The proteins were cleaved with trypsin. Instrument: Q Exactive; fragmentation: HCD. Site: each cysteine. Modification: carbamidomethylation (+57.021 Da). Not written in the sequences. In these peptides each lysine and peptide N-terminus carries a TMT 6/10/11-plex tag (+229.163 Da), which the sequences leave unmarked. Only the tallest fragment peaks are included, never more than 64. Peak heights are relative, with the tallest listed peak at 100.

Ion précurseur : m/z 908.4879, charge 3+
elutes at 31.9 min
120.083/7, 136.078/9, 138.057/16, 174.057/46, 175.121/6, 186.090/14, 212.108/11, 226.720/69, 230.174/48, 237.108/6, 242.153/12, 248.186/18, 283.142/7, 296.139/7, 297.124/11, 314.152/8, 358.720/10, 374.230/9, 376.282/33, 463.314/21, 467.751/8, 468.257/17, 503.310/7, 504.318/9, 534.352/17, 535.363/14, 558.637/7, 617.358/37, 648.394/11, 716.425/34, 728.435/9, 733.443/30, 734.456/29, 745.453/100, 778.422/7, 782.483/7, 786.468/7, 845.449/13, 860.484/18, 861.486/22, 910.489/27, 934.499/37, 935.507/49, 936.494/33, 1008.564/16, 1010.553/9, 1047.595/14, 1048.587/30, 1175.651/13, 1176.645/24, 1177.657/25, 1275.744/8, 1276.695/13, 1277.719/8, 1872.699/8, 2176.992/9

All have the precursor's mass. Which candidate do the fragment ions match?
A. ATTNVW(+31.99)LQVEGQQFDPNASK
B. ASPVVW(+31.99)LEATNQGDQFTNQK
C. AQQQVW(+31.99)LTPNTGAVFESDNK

Which one? A, ATTNVW(+31.99)LQVEGQQFDPNASK.

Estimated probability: 90%
Fragment matches:
y1+ +K: 376.282
y2+ +S: 463.314
y3+ +A: 534.352
y4+ +N: 648.394
y5+ +P: 745.453
y6+ +D: 860.484
b3+ +ATT: 503.310
b4+ +N: 617.358
b5+ +V: 716.425
b6+ +W(+31.99): 934.499
b7+ +L: 1047.595
b8+ +Q: 1175.651
y5-NH3+: 728.435
int PNA: 283.142
int GQQ: 314.152
imm. F: 120.083
intact tag: 230.174